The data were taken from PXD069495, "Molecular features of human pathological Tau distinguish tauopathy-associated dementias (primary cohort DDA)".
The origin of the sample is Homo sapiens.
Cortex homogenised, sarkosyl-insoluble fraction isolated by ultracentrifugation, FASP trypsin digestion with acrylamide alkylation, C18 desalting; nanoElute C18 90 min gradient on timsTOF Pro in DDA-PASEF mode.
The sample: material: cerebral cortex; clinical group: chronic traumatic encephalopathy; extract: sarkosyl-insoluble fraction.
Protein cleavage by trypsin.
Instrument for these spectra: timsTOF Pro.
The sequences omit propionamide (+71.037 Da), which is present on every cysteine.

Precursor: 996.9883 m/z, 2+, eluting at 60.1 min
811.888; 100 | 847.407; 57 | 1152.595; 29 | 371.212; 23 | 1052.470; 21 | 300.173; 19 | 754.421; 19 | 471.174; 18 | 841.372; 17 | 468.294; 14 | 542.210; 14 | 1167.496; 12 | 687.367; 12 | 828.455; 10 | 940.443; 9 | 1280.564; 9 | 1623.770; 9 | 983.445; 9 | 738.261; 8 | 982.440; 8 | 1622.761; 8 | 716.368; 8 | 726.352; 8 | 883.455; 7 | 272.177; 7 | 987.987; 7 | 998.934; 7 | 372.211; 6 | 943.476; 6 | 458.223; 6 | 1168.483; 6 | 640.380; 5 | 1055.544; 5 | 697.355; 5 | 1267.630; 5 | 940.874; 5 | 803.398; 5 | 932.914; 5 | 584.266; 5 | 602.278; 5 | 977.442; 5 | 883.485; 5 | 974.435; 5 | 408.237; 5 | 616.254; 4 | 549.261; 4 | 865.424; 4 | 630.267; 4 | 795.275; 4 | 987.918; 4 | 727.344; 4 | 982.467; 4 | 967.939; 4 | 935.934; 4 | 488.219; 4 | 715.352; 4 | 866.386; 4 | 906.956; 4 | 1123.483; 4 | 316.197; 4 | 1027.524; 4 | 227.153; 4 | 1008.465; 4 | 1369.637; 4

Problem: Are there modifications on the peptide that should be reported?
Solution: No reportable modification.

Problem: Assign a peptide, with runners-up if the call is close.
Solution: LWAPEEDPATEGGATPVPR
Conf.: 0.99
Could also be: nothing close

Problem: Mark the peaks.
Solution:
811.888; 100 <y16++> | 847.407; 57 <y17++> | 1152.595; 29 <y12> | 371.212; 23 <b3> | 1052.470; 21 <?> | 300.173; 19 <b2> | 754.421; 19 <y8> | 471.174; 18 <int. PEED> | 841.372; 17 <b7> | 468.294; 14 <y4> | 542.210; 14 <?> | 1167.496; 12 <?> | 687.367; 12 <?> | 828.455; 10 <?> | 940.443; 9 <y18++> | 1280.564; 9 <?> | 1623.770; 9 <b16 iso1> | 983.445; 9 <?> | 738.261; 8 <?> | 982.440; 8 <?> | 1622.761; 8 <b16> | 716.368; 8 <?> | 726.352; 8 <b6> | 883.455; 7 <y9> | 272.177; 7 <a2> | 987.987; 7 <precursor-H2O++> | 998.934; 7 <?> | 372.211; 6 <?> | 943.476; 6 <?> | 458.223; 6 <?> | 1168.483; 6 <?> | 640.380; 5 <y6> | 1055.544; 5 <y11> | 697.355; 5 <?> | 1267.630; 5 <y13> | 940.874; 5 <?> | 803.398; 5 <?> | 932.914; 5 <?> | 584.266; 5 <?> | 602.278; 5 <?> | 977.442; 5 <?> | 883.485; 5 <?> | 974.435; 5 <?> | 408.237; 5 <?> | 616.254; 4 <?> | 549.261; 4 <?> | 865.424; 4 <?> | 630.267; 4 <?> | 795.275; 4 <?> | 987.918; 4 <?> | 727.344; 4 <?> | 982.467; 4 <?> | 967.939; 4 <?> | 935.934; 4 <?> | 488.219; 4 <?> | 715.352; 4 <?> | 866.386; 4 <?> | 906.956; 4 <?> | 1123.483; 4 <?> | 316.197; 4 <?> | 1027.524; 4 <?> | 227.153; 4 <?> | 1008.465; 4 <?> | 1369.637; 4 <?>

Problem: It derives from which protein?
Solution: Capping protein, Arp2/3 and myosin-I linker protein 2 (CARMIL2, Q6F5E8), residues 1074 to 1092.

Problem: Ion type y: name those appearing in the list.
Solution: y4, y6, y8, y9, y11, y12, y13, y16, y17 and y18.

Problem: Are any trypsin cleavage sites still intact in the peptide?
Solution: Count: 0.